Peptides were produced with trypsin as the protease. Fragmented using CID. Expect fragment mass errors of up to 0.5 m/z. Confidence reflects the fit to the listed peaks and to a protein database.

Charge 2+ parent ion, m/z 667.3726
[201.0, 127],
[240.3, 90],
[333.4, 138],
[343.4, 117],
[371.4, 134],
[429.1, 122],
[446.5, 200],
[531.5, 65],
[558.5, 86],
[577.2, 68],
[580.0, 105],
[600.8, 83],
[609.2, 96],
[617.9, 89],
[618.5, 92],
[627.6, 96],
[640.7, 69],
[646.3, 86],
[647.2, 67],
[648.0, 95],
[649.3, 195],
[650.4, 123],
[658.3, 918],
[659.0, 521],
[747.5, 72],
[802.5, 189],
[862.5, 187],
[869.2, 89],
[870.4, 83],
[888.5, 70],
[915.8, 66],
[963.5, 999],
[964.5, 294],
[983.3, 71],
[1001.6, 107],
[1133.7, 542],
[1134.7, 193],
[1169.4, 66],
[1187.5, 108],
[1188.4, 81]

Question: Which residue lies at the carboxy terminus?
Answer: K, that is, lysine.

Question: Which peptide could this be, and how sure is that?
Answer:
* VTGITDTTVIWK (secure, 99%)

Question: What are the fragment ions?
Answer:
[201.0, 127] b2,
[240.3, 90] b3-H2O,
[333.4, 138] y2,
[343.4, 117] a4,
[371.4, 134] b4,
[429.1, 122] ?,
[446.5, 200] y3,
[531.5, 65] ?,
[558.5, 86] y10-H2O²⁺,
[577.2, 68] ?,
[580.0, 105] ?,
[600.8, 83] ?,
[609.2, 96] ?,
[617.9, 89] y11²⁺,
[618.5, 92] ?,
[627.6, 96] ?,
[640.7, 69] ?,
[646.3, 86] y5,
[647.2, 67] ?,
[648.0, 95] ?,
[649.3, 195] ?,
[650.4, 123] ?,
[658.3, 918] prec-H2O²⁺,
[659.0, 521] ?,
[747.5, 72] y6,
[802.5, 189] ?,
[862.5, 187] y7,
[869.2, 89] ?,
[870.4, 83] ?,
[888.5, 70] b9,
[915.8, 66] ?,
[963.5, 999] y8,
[964.5, 294] y8 M+1,
[983.3, 71] ?,
[1001.6, 107] b10,
[1133.7, 542] y10,
[1134.7, 193] y10 M+1,
[1169.4, 66] b11-H2O,
[1187.5, 108] b11,
[1188.4, 81] b11 M+1

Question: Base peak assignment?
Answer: m/z 963.5, ion y8, the last 8 residues (TDTTVIWK), charge 1+.

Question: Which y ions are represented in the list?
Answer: y2, y3, y5, y6, y7, y8, y10 and y11.

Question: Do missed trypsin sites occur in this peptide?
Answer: None were missed.